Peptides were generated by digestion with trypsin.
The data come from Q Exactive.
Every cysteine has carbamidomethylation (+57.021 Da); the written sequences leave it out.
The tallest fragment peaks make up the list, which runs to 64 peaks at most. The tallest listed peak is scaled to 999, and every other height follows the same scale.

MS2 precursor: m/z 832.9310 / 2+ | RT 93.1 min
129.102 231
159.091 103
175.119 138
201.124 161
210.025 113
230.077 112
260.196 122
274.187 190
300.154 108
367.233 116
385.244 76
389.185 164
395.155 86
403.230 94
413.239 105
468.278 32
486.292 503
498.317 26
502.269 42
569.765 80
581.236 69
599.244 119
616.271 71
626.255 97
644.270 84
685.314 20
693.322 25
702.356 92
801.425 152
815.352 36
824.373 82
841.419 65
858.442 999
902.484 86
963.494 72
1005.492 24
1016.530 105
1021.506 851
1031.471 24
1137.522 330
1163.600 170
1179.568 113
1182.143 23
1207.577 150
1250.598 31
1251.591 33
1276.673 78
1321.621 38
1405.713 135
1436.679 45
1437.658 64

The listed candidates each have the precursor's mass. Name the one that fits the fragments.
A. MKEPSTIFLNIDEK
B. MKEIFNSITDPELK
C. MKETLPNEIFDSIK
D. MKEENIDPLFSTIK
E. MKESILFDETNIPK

B
The b and y ions that match come to 3 for A, 12 for B, 4 for C, 4 for D and 4 for E.

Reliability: high
What each peak is:
486.292 → y4
129.102 → y1-H2O
1163.600 → y10
389.185 → b3
1405.713 → y12
260.196 → y2
1179.568 → b10
1016.530 → y9
702.356 → y6
902.484 → y8
1276.673 → y11
963.494 → b8
502.269 → b4
468.278 → y4-H2O
Apparently also in the isolation window: EVDNWYGGNNLEVR (2+, m/z 832.89): y1 175.119, y2 274.187, y3 403.230, b5 644.270, y7 801.425, y8 858.442, y9 1021.506, y10 1207.577, y11 1321.621